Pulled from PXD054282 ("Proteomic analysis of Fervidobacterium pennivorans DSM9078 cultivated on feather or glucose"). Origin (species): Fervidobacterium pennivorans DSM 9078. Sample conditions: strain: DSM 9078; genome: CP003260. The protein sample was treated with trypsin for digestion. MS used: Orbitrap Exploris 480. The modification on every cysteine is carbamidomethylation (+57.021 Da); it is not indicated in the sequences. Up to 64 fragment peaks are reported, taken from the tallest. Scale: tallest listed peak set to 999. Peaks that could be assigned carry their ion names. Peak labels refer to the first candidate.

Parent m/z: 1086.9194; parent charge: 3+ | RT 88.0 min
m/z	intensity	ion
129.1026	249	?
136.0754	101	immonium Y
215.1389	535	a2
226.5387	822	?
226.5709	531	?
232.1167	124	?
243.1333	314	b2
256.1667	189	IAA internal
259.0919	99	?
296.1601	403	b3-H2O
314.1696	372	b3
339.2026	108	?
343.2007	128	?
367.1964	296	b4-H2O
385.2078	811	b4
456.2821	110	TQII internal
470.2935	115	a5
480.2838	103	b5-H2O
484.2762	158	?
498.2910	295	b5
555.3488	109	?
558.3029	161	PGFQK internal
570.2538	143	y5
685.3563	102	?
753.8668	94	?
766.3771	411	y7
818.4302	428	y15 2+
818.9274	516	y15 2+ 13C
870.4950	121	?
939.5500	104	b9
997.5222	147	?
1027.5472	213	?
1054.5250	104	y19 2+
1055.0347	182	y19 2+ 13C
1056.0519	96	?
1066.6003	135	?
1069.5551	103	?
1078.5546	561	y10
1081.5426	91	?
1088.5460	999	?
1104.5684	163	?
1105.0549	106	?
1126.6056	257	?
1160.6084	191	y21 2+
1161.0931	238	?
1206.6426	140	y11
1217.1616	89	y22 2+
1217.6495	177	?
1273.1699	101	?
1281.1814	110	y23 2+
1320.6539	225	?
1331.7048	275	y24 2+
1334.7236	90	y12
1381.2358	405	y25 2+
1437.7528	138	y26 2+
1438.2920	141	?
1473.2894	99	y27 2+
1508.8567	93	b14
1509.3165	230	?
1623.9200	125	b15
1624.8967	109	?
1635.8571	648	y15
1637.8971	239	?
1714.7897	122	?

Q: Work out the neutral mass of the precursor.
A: Using (m/z − 1.00728) × 3, the mass is 3257.736 Da.

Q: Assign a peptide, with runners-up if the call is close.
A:
#1 EIAAIVTQIIVDKNDPGFQKPSKPVGPFYS (99%)

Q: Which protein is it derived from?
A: Carbamate kinase (Ferpe_2062, H9UF15), residues 106 to 135.

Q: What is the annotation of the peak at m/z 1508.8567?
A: What appears at m/z 1508.8567 is b14, namely the first 14 residues (EIAAIVTQIIVDKN), charge 1+.

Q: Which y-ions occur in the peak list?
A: y5, y7, y10, y11, y12, y15, y19, y21, y22, y23, y24, y25, y26 and y27.